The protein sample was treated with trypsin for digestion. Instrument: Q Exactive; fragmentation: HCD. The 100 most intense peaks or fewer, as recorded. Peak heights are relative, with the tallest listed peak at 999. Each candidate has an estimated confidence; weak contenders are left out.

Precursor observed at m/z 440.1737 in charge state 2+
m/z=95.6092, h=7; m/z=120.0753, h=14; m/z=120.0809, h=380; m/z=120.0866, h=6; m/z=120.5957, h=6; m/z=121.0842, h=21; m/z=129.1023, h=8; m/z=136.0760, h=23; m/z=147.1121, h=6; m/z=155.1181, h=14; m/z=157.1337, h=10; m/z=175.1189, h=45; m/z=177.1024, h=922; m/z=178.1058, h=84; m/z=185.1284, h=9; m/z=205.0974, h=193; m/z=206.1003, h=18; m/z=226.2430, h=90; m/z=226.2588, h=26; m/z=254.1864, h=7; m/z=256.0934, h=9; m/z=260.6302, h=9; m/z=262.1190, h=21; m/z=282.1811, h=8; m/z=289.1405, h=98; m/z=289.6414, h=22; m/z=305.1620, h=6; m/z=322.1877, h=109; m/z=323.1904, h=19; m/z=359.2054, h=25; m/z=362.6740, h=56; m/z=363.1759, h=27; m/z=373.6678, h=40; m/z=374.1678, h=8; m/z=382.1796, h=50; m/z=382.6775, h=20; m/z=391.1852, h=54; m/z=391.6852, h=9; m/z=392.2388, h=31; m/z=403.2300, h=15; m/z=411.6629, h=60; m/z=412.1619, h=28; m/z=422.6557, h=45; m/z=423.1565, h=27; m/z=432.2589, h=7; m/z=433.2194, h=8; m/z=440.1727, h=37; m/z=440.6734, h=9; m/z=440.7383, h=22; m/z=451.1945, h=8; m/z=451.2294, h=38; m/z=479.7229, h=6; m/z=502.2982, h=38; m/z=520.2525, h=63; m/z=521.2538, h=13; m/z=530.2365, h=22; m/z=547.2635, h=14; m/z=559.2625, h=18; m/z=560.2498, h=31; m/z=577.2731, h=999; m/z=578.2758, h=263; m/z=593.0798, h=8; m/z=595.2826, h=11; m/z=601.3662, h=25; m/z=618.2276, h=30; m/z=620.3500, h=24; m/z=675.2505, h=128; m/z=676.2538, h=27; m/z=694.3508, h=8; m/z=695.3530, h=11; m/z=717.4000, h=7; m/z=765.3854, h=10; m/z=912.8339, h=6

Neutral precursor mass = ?
878.333 Da, calculated as (m/z − 1.00728) × 2.

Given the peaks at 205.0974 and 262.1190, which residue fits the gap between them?
The observed gap, 57.0216, agrees with the residue mass of glycine (G), 57.0215.

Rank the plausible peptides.
GFGS[+79.9663]EFR (confident)

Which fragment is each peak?
175.1189 → y1
322.1877 → y2
451.2294 → y3
618.2276 → y4
675.2505 → y5
411.6629 → y6++
205.0974 → b2
262.1190 → b3
305.1620 → y2-NH3
433.2194 → y3-H2O
520.2525 → y4-H3PO4
260.6302 → y4-H3PO4++
577.2731 → y5-H3PO4
289.1405 → y5-H3PO4++
362.6740 → y6-H3PO4++
177.1024 → a2
391.1852 → p-H3PO4++
440.1727 → p++
120.0809 → immonium F
121.0842 → immonium F 13C
178.1058 → a2 13C
206.1003 → b2 13C
289.6414 → y5-H3PO4++ 13C
323.1904 → y2 13C
363.1759 → y6-H3PO4++ 13C
391.6852 → p-H3PO4++ 13C
412.1619 → y6++ 13C
440.6734 → p++ 13C
521.2538 → y4-H3PO4 13C
578.2758 → y5-H3PO4 13C
676.2538 → y5 13C

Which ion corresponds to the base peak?
m/z 577.2731 corresponds to y5-H3PO4, i.e. the last 5 residues (GSEFR), charge 1+ after loss of phosphoric acid.

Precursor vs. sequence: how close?
Calc. m/z 440.1735, error +0.5 ppm.

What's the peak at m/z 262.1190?
It is b3 at m/z 262.1190: the first 3 residues (GFG), charge 1+.

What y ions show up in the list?
y1, y2, y3, y4, y5 and y6.